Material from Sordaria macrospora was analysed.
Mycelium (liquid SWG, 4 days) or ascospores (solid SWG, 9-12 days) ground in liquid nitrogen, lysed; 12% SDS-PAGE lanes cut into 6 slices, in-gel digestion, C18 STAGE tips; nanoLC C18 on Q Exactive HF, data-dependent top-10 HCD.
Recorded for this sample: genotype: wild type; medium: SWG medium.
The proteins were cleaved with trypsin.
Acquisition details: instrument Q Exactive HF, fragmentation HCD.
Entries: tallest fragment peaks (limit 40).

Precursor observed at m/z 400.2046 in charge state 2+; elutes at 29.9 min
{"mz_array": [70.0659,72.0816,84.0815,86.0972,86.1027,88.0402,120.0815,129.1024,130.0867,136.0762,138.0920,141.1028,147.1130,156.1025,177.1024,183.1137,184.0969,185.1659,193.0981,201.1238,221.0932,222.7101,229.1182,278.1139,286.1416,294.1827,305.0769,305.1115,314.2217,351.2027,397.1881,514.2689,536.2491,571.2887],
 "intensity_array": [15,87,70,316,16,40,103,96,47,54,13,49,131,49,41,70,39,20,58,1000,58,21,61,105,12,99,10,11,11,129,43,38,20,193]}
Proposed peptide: DLGYGFK 99%
Modifications: none; Calculated mass: 798.3912 Da; Mass error: +4.3 ppm; Bond coverage: 5 of 6; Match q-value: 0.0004; Taxon: Sordaria macrospora; Order not shown by the fragments: D1-L2
Labelled peaks: 147.1130 y1, 294.1827 y2, 351.2027 y3, 514.2689 y4, 571.2887 y5, 229.1182 b2, 286.1416 b3, 129.1024 y1-H2O, 130.0867 y1-NH3, 88.0402 a1, 201.1238 a2, 193.0981 internal GY-CO, 221.0932 internal GY, 278.1139 internal GYG, 84.0815 imm. K-NH3, 86.0972 imm. L/I, 120.0815 imm. F, 136.0762 imm. Y